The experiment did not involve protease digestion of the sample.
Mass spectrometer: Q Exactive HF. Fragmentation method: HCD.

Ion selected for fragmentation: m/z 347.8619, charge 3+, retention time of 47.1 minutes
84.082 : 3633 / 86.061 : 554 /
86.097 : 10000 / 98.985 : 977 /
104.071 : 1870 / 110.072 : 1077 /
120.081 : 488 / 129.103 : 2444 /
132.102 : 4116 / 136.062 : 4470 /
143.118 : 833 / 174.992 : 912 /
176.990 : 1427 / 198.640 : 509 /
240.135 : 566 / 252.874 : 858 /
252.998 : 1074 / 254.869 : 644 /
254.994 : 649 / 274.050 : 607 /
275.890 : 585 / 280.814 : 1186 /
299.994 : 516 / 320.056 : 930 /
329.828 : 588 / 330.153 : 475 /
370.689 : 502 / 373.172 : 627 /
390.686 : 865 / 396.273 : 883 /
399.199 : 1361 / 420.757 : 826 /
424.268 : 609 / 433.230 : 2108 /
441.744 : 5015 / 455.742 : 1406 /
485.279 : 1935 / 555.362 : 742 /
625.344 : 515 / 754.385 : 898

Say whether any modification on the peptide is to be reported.
None.

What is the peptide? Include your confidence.
KEDNPRGLL 99%

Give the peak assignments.
mz,ion
86.097,imm(L/I)
132.102,y1
84.082,imm(K-NH3)
455.742,b8^2
399.199,b7^2
390.686,b7-NH3^2
555.362,y5
373.172,b3
424.268,int PRGL
240.135,b2-H2O
370.689,b6^2

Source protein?
KRR1 small subunit processome component homolog (KRR1, Q13601), residues 47 to 55.

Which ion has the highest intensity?
mz=86.097; ion=imm(L/I); description=the immonium ion of leucine or isoleucine

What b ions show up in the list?
b3, b6, b7 and b8.

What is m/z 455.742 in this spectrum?
Ion b8^2 is the peak at m/z 455.742: the first 8 residues (KEDNPRGL), charge 2+.